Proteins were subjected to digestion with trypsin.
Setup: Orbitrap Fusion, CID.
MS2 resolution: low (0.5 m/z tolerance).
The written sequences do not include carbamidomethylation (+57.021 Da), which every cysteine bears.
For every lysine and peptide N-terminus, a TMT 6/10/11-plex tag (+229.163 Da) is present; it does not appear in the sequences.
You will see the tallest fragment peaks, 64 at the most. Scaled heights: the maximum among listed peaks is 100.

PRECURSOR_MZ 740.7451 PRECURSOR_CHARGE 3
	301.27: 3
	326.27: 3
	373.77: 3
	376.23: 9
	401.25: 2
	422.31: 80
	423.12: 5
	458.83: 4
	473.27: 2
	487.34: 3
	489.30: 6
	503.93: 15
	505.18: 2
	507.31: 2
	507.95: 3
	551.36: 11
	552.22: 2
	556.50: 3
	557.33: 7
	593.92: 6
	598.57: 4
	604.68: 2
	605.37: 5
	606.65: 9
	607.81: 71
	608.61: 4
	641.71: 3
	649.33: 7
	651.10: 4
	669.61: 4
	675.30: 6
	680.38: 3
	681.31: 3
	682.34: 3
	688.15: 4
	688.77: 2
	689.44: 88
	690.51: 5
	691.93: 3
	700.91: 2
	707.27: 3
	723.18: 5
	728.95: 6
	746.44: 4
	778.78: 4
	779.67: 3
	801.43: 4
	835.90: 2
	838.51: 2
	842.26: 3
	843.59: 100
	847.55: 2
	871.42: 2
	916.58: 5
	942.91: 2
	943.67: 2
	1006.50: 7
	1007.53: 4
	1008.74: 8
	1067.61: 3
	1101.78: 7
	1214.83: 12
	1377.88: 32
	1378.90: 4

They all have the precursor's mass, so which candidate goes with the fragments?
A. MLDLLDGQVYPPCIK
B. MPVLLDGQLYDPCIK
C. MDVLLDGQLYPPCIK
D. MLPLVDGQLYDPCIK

It's C: MDVLLDGQLYPPCIK. Counting the matched b and y ions gives 11 for A, 6 for B, 15 for C and 5 for D.

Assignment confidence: 0.99
Identified fragments: 376.23 is y1 | 422.31 is y5 2+ | 487.34 is b7 2+ | 489.30 is y2 | 503.93 is y6 2+ | 551.36 is b8 2+ | 557.33 is b3-H2O | 607.81 is b9 2+ | 649.33 is y3 | 689.44 is b10 2+ | 746.44 is y4 | 801.43 is b5 | 843.59 is y5 | 916.58 is b6 | 1006.50 is y6 | 1007.53 is y6 iso1 | 1101.78 is b8 | 1214.83 is b9 | 1377.88 is b10 | 1378.90 is b10 iso1